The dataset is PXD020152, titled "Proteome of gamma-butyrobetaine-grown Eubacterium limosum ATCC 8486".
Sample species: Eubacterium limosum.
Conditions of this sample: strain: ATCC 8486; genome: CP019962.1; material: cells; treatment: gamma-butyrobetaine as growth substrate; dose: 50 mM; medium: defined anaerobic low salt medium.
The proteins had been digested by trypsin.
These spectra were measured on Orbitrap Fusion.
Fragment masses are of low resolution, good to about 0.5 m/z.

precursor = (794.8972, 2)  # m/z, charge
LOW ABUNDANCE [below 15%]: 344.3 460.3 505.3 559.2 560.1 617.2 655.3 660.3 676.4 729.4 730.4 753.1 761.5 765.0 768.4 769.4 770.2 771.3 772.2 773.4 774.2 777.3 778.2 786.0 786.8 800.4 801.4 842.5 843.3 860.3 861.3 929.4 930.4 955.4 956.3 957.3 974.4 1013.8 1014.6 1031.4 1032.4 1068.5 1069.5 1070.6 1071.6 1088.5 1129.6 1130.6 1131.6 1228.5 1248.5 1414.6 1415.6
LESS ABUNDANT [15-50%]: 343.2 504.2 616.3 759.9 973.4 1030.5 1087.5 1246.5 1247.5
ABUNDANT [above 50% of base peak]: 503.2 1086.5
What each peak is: 343.2: y3 +PAR, 503.2: y4 +C(cam), 616.3: y5 +L, 729.4: y6 +L, 800.4: y7 +A, 929.4: y8 +E, 1030.5: y9 +T, 1129.6: y10 +V, 559.2: b6, 660.3: b7 +T, 860.3: b9 +EA, 973.4: b10 +L, 1086.5: b11 +L, 1246.5: b12 +C(cam), 1414.6: b14 +PA, 771.3: b8-H2O, 955.4: b10-H2O, 1068.5: b11-H2O, 1228.5: b12-H2O, 786.0: p-H2O++, 504.2: y4 M+1, 560.1: b6 M+1, 617.2: y5 M+1, 730.4: y6 M+1, 772.2: b8-H2O M+1, 801.4: y7 M+1, 861.3: b9 M+1, 930.4: y8 M+1, 956.3: b10-H2O M+1, 974.4: b10 M+1, 1031.4: y9 M+1, 1087.5: b11 M+1, 1130.6: y10 M+1, 1247.5: b12 M+1
Proposed peptides:
1. MGEAAVTEALLC(cam)PAR: 0.99
Calculated mass: 1587.7749 Da
Error: +3.1 ppm
Backbone bonds with an ion: 9 of 14
Organism: Eubacterium limosum
Order taken from the database: M1-A5, P13-A14